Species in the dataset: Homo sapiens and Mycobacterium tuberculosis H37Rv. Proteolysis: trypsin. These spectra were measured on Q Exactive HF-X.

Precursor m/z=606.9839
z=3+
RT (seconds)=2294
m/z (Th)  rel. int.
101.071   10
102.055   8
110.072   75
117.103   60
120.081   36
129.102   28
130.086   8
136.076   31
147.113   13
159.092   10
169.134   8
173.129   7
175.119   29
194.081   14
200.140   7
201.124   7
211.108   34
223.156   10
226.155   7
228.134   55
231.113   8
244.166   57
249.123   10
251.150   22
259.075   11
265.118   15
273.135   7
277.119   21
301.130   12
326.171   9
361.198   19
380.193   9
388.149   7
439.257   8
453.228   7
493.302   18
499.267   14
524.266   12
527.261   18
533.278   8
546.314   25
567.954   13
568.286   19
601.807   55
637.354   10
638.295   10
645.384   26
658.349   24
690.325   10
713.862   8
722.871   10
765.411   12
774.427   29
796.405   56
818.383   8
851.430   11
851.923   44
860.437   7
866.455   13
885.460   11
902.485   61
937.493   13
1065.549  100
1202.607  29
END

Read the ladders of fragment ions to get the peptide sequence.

Neutral mass 1817.930 Da (precursor m/z 606.9839, 3+).

y ions in order from the C-terminus, measured from water plus a proton (19.018):
y1 175.119: +156.101 = R
y2 361.198: +186.079 = W
y3 546.314: +185.116 = K(+57.02)
y4 645.384: +99.070 = V
y5 774.427: +129.043 = E
y6 902.485: +128.058 = Q
y7 1065.549: +163.064 = Y
y8 1202.607: +137.058 = H
Delta mass, final y ion to intact peptide (MH+): 616.33 = a gap, left open

Sequence with mass gaps: <616.33>HYQEVK[Carbamidomethyl]WR.

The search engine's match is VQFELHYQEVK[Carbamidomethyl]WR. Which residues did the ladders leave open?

616.33 = VQFEL (calculated 616.322)
Calculated mass 1817.921 Da; observed 1817.930 Da.

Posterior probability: 0.90
Marked peaks:
Imm-Q 101.071
Imm-E 102.055
Imm-H 110.072
Imm-F 120.081
Imm-Y 136.076
Imm-W 159.092
y_1 175.119
a_2 200.140
b_2-NH3 211.108
internal LH-CO 223.156
b_2 228.134
internal FE-CO 249.123
internal LH 251.150
internal HY-CO 273.135
internal FE 277.119
internal HY 301.130
y_2 361.198
internal ELH 380.193
internal FELH 527.261
y_7++ 533.278
y_3 546.314
y_8++ 601.807
y_4 645.384
y_9++ 658.349
y_10-H2O++ 713.862
y_10++ 722.871
y_5 774.427
y_11++ 796.405
y_12-H2O++ 851.430
y_12-NH3++ 851.923
y_12++ 860.437
y_6-NH3 885.460
y_6 902.485
y_7 1065.549
y_8 1202.607